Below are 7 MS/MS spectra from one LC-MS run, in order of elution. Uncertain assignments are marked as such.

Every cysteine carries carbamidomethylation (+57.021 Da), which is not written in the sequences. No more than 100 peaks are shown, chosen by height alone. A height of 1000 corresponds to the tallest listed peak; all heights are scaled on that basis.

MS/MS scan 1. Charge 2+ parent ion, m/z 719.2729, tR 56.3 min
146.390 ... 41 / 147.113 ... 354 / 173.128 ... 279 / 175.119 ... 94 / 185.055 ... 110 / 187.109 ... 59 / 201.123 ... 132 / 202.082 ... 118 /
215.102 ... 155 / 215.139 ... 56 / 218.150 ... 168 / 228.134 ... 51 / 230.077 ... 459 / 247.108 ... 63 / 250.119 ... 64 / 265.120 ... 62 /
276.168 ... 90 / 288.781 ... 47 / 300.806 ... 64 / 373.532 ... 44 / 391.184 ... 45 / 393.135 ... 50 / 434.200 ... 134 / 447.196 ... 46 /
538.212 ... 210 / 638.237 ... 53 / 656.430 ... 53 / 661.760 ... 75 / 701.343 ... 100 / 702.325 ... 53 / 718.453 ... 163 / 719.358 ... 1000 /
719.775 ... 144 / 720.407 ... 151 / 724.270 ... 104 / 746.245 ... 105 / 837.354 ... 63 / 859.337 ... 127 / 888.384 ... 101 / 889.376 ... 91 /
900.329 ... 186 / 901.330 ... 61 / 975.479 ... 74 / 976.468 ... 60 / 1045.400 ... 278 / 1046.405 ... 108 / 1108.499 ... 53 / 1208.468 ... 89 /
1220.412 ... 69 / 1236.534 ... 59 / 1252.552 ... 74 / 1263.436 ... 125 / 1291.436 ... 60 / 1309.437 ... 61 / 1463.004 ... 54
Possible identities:
#1 DNYGELADCCAK, carrying a sodium ion in place of a proton (+21.982 Da) at an undetermined site - 0.90
Assigned peaks: 147.113 y1, 201.123 y2-NH3, 202.082 a2, 218.150 y2, 230.077 b2, 393.135 b3, 538.212 y4, 661.760 y11(2+), 859.337 y7, 900.329 b8, 901.330 b8 isotope, 1045.400 y9, 1046.405 y9 isotope, 1208.468 y10, 1220.412 b10, 1263.436 a11, 1291.436 b11

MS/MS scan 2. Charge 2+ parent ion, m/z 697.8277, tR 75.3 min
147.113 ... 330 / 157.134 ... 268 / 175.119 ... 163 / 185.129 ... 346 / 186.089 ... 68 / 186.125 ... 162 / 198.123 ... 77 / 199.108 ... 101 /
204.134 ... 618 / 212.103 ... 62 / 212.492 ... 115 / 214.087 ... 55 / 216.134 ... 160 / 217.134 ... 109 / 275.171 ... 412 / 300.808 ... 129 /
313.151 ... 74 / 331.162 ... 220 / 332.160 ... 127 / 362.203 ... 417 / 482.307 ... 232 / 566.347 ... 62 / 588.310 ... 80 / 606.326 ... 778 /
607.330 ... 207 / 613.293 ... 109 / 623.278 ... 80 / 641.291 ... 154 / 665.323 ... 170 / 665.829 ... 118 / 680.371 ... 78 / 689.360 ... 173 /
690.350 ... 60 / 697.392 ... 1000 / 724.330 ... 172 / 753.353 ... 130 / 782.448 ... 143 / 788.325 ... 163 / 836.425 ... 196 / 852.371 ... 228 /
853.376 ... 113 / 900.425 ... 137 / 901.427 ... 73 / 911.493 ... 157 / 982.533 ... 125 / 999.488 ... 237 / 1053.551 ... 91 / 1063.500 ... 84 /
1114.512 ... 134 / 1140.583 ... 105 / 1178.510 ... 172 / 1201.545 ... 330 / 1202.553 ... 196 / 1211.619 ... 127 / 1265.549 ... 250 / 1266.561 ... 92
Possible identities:
#1 KSDYFM(ox)PFSAGK via the M+1 peak - 0.99
Backbone bonds with an ion: 10 of 11; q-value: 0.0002
Assigned peaks: 147.113 y1, 186.125 y2-H2O, 198.123 b2-H2O, 199.108 b2-NH3, 204.134 y2, 216.134 b2, 275.171 y3, 313.151 b3-H2O, 331.162 b3, 332.160 int(PFS), 362.203 y4, 588.310 y6-H2O, 606.326 y6, 607.330 y6 isotope, 613.293 a5, 623.278 b5-H2O, 641.291 b5, 665.323 precursor-CH4SO(2+), 665.829 precursor-CH4SO(2+) isotope, 689.360 y7-CH4SO, 724.330 b6-CH4SO, 753.353 y7, 788.325 b6, 836.425 y8-CH4SO, 900.425 y8, 901.427 y8 isotope, 999.488 y9-CH4SO, 1063.500 y9, 1178.510 y10, 1201.545 y11-CH4SO, 1202.553 y11-CH4SO isotope, 1265.549 y11, 1266.561 y11 isotope

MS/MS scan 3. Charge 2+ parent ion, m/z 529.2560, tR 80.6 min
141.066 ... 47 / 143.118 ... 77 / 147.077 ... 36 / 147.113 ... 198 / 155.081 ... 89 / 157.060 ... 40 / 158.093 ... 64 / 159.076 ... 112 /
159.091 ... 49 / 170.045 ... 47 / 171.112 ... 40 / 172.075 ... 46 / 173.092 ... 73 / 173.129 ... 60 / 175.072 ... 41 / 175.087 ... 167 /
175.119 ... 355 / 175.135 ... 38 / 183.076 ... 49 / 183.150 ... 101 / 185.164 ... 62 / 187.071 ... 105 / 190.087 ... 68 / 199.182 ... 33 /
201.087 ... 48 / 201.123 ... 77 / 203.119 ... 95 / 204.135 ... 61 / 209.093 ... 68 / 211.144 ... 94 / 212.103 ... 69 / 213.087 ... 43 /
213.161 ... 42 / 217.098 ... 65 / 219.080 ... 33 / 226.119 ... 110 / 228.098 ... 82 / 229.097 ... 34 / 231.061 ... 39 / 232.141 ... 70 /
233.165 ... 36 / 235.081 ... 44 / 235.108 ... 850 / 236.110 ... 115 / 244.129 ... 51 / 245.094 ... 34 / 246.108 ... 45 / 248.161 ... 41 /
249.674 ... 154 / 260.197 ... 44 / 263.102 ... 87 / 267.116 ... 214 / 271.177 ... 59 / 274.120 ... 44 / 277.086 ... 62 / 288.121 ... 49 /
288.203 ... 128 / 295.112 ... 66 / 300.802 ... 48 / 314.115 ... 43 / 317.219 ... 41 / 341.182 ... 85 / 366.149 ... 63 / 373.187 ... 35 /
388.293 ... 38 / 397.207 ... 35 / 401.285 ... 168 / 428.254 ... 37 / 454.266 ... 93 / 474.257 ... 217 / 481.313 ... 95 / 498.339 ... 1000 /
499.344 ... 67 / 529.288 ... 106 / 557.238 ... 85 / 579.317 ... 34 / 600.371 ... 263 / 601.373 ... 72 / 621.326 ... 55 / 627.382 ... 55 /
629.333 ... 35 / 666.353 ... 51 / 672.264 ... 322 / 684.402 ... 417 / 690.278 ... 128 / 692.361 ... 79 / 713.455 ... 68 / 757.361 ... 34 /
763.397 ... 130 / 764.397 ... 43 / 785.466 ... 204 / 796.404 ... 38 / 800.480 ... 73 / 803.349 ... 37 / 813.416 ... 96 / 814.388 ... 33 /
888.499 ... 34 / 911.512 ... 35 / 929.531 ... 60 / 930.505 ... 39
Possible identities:
#1 M(ox)FAAFPT(fo)TK - 0.35
Assigned peaks: 147.113 y1, 248.161 y2, 267.116 a2, 295.112 b2, 366.149 b3, 373.187 b4-CH4SO, 474.257 y4, 621.326 y5, 692.361 y6, 763.397 y7, 764.397 y7 isotope

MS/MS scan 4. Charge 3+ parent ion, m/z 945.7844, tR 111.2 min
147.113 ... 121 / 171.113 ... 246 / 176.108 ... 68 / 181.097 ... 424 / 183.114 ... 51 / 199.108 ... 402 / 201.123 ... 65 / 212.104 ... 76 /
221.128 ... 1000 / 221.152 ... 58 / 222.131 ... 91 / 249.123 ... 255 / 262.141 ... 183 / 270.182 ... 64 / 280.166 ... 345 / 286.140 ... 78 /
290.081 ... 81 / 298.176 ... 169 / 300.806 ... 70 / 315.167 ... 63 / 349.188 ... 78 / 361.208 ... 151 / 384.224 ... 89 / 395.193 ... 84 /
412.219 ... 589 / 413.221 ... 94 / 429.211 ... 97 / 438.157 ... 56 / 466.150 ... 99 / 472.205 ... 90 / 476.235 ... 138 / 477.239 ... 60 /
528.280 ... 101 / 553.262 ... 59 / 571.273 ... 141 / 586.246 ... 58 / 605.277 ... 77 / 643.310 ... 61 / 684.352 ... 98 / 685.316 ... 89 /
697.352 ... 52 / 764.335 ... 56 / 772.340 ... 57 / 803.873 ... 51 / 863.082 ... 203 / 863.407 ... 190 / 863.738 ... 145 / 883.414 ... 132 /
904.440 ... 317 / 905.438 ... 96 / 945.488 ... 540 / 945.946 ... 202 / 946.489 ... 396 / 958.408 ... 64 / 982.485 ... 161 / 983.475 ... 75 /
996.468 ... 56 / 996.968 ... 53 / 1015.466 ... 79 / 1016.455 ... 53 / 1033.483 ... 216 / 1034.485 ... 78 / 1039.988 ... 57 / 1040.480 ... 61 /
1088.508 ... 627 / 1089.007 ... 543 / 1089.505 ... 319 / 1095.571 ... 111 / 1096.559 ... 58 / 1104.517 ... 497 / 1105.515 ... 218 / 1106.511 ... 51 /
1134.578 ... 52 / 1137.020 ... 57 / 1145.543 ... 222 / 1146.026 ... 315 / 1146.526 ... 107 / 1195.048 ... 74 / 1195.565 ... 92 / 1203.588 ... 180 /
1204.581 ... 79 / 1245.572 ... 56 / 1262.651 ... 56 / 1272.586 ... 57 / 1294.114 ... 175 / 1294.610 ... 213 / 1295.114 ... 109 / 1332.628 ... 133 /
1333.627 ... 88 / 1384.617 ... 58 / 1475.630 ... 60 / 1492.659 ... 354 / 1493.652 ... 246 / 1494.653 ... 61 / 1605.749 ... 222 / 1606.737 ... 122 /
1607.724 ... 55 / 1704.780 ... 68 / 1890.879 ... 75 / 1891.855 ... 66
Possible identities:
#1 TFPTVNPSTGEVICQ(deam)VAEGNKEDVDK - 0.99
Mass error: +1.2 ppm; Backbone bonds with an ion: 20 of 25; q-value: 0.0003
Assigned peaks: 147.113 y1, 171.113 int(VA), 181.097 int(PT-H2O), 183.114 int(TV-H2O), 199.108 int(PT), 201.123 int(TV), 212.104 int(NP), 221.128 a2, 222.131 a2 isotope, 249.123 b2, 262.141 y2, 280.166 int(PTV-H2O), 286.140 int(PST), 290.081 int(CQ(deam)), 298.176 int(PTV), 315.167 int(TVN), 361.208 y3, 412.219 int(PTVN), 413.221 int(PTVN) isotope, 429.211 b4-H2O, 472.205 int(PSTGE), 476.235 y4, 477.239 y4 isotope, 528.280 b5-H2O, 571.273 int(PSTGEV), 605.277 y5, 643.310 b6-NH3, 863.082 y24(3+), 904.440 y8, 905.438 y8 isotope, 996.468 y18(2+), 996.968 y18(2+) isotope, 1015.466 y9-H2O, 1033.483 y9, 1034.485 y9 isotope, 1039.988 y19(2+), 1088.508 y20(2+), 1089.007 y20(2+) isotope, 1089.505 y20(2+) 2nd isotope, 1104.517 y10, 1105.515 y10 isotope, 1106.511 y10 2nd isotope, 1137.020 y21-NH3(2+), 1145.543 y21(2+), 1195.048 y22(2+), 1203.588 y11, 1204.581 y11 isotope, 1245.572 y23(2+), 1294.114 y24(2+), 1294.610 y24(2+) isotope, 1295.114 y24(2+) 2nd isotope, 1332.628 y12, 1333.627 y12 isotope, 1475.630 y13-NH3, 1492.659 y13, 1493.652 y13 isotope, 1494.653 y13 2nd isotope, 1605.749 y14, 1890.879 y17

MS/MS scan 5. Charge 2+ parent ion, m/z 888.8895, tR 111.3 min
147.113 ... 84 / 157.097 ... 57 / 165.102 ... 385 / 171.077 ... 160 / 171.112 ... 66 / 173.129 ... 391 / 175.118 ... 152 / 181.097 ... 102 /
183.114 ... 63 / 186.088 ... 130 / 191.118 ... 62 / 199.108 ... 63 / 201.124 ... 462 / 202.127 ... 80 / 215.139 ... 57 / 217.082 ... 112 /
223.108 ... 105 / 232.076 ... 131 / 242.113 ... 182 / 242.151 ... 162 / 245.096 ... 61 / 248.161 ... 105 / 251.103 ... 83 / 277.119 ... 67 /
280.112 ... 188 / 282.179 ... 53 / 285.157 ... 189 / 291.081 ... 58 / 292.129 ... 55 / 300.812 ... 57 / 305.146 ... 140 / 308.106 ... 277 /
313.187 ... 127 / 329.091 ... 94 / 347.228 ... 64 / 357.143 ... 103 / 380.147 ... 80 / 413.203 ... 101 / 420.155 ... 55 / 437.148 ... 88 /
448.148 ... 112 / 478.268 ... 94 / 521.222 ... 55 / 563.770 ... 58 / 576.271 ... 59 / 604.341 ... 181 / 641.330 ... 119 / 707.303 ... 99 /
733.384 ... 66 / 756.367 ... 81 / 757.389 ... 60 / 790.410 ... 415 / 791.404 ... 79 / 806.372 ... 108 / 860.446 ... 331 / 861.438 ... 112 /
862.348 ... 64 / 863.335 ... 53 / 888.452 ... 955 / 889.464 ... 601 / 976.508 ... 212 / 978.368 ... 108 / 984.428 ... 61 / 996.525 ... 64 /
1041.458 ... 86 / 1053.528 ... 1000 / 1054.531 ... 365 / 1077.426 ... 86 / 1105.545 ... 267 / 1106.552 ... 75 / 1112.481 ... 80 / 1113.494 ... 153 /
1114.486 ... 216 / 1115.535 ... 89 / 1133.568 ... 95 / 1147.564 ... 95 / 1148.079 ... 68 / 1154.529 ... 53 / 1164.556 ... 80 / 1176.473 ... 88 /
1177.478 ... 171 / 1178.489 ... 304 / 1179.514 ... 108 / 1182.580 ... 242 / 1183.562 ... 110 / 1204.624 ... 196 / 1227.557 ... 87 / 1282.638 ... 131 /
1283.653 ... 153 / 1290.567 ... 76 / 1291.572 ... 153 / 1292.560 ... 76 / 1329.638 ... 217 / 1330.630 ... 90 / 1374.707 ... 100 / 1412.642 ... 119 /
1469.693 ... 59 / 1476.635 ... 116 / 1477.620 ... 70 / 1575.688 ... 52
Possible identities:
#1 (fo)-TSACFEPSLDYMVTK - 0.50
#2 TS(fo)ACFEPSLDYMVTK - 0.25
#3 T(fo)SACFEPSLDYMVTK - 0.15
The peaks do not settle the modification site.
Assigned peaks for the leading candidate: 147.113 y1, 217.082 b2, 248.161 y2, 347.228 y3, 420.155 a4, 448.148 b4, 478.268 y4, 641.330 y5, 756.367 y6, 1053.528 y9, 1054.531 y9 isotope, 1164.556 y10-H2O, 1182.580 y10, 1329.638 y11, 1330.630 y11 isotope

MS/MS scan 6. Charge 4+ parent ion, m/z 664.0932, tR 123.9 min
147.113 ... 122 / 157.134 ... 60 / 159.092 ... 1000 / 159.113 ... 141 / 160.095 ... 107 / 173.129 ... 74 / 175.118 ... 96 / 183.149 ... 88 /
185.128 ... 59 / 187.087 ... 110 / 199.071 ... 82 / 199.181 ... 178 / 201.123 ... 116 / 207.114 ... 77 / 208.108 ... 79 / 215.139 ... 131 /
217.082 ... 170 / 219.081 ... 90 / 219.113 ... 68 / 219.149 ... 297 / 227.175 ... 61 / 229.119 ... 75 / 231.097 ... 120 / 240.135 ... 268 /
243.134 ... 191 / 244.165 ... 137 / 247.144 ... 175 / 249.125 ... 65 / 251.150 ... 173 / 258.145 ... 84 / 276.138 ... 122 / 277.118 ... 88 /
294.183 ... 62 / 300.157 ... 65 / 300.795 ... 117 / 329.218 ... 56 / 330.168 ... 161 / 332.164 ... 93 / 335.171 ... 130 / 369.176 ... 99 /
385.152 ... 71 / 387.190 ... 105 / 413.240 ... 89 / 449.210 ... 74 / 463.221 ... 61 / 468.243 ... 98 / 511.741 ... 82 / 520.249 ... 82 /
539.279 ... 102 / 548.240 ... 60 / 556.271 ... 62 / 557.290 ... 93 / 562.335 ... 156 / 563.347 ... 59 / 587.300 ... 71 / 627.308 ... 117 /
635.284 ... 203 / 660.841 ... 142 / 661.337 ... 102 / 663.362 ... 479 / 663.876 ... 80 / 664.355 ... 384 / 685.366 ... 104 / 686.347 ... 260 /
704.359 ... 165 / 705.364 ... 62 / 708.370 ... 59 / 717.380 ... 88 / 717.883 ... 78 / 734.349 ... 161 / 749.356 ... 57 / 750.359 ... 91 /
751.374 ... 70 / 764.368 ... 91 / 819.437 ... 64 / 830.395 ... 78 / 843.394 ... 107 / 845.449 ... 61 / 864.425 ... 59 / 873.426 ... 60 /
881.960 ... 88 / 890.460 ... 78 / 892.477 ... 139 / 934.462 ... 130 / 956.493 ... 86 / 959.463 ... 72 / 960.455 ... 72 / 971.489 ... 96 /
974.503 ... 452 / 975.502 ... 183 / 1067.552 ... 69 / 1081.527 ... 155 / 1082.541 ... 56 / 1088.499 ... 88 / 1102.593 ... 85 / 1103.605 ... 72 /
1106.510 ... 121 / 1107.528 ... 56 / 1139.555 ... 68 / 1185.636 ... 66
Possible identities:
#1 EKEVAFWSELLAM(ox)KPLHAGHTEL via the M+1 peak - 0.99
Backbone bonds with an ion: 13 of 22; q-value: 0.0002
Assigned peaks: 159.092 immonium W, 160.095 immonium W isotope, 240.135 b2-H2O, 243.134 y2-H2O, 258.145 b2, 300.157 int(EVA), 332.164 int(LAM(ox)), 369.176 b3-H2O, 387.190 b3, 468.243 b4-H2O, 539.279 b5-H2O, 556.271 y5, 557.290 b5, 627.308 y6, 660.841 y12(2+), 661.337 y12(2+) isotope, 686.347 b6-H2O, 704.359 b6, 705.364 b6 isotope, 708.370 y13-H2O(2+), 717.380 y13(2+), 717.883 y13(2+) isotope, 764.368 y7, 881.960 y16(2+), 956.493 y9-H2O, 959.463 b8-H2O, 974.503 y9, 975.502 y9 isotope, 1088.499 b9-H2O, 1102.593 y10, 1103.605 y10 isotope, 1106.510 b9, 1185.636 y11-CH4SO

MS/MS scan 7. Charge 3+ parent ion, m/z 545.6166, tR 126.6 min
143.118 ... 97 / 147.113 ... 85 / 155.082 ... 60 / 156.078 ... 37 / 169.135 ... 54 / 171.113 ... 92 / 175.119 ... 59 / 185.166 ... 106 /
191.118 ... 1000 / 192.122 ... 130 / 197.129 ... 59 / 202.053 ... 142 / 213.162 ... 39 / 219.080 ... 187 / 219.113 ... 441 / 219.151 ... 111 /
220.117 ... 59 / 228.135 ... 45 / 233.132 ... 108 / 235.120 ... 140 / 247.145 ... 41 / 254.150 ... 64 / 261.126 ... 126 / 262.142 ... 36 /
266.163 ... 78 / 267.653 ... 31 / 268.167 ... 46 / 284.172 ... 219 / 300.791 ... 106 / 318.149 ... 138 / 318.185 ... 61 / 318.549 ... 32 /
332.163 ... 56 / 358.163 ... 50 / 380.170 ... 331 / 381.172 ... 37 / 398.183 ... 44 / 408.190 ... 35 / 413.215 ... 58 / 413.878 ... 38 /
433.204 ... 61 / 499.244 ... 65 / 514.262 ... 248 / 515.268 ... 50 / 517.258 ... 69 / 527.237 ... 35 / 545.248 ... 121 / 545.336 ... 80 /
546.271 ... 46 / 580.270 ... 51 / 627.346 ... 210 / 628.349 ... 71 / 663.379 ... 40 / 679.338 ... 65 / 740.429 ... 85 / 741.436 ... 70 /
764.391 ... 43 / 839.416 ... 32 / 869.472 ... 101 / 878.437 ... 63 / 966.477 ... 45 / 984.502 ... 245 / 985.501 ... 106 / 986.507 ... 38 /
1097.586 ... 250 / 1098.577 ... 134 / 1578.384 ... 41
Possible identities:
#1 AFVAM(ox)LDELLTEHK via the M+2 peak - 0.99
Backbone bonds with an ion: 11 of 13; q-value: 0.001
Assigned peaks: 143.118 int(VA-CO), 147.113 y1, 171.113 int(VA), 191.118 a2, 192.122 a2 isotope, 219.080 int(AM(ox)), 219.113 b2, 219.151 int(FV-CO), 220.117 b2 isotope, 233.132 int(M(ox)L-CO), 247.145 int(FV), 261.126 int(M(ox)L), 266.163 y2-H2O, 284.172 y2, 318.149 int(VAM(ox)), 318.185 b3, 332.163 int(AM(ox)L), 358.163 int(LDE), 413.215 y3, 514.262 y4, 515.268 y4 isotope, 627.346 y5, 628.349 y5 isotope, 740.429 y6, 741.436 y6 isotope, 869.472 y7, 984.502 y8, 985.501 y8 isotope, 986.507 y8 2nd isotope, 1097.586 y9

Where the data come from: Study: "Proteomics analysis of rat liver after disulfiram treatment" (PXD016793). Biological source: Rattus norvegicus. The study asks how long-term dietary disulfiram changes the liver proteome in relation to its anti-obesity effects. Male Sprague-Dawley rats were fed standard diet alone or supplemented with a low or high dose of disulfiram for 12 weeks (8 per group). Livers were analysed by label-free proteomics. Recorded for this sample: strain: Sprague-Dawley; material: liver; treatment: none (standard diet alone); dose: 0 mg/kg body weight; medium: standard diet; time: 12 weeks. Peptides were produced with trypsin as the protease. The mass spectrometer used was Q Exactive, with HCD as the fragmentation method.